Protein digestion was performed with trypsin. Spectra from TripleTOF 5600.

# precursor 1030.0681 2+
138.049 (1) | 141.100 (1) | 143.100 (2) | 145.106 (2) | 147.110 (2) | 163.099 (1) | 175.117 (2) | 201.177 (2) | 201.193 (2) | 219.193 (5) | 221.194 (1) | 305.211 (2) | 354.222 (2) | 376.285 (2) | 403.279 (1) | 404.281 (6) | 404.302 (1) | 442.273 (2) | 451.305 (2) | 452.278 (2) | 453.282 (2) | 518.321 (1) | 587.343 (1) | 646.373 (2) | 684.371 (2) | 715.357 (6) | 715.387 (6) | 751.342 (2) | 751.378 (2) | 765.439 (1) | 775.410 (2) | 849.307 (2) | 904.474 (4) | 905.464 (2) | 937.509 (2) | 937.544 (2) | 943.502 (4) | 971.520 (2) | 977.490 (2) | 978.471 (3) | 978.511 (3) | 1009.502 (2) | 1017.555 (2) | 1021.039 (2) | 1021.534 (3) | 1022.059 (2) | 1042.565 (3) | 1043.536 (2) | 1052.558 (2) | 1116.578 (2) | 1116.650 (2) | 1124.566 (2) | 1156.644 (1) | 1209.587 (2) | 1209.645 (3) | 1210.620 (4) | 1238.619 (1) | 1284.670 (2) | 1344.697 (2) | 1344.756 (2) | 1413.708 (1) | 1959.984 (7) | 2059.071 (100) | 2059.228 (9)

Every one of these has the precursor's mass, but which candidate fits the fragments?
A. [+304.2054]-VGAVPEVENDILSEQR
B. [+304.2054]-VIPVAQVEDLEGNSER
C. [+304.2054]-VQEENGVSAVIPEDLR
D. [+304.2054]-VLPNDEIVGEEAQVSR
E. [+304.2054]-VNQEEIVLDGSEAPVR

The answer is E, [+304.2054]-VNQEEIVLDGSEAPVR. b and y ions with a match: 2 for A, 2 for B, 3 for C, 2 for D and 13 for E.

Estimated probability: 0.99
Fragment annotation: 175.117: y1, 305.211: intact tag, 376.285: a1, 404.281: b1, 442.273: y4, 518.321: b2, 646.373: b3, 715.387: y7, 904.474: b5, 943.502: y9, 1017.555: b6, 1021.039: precursor-H2O^2, 1021.534: precursor-NH3^2, 1042.565: y10, 1284.670: y12, 1344.756: b9, 1413.708: y13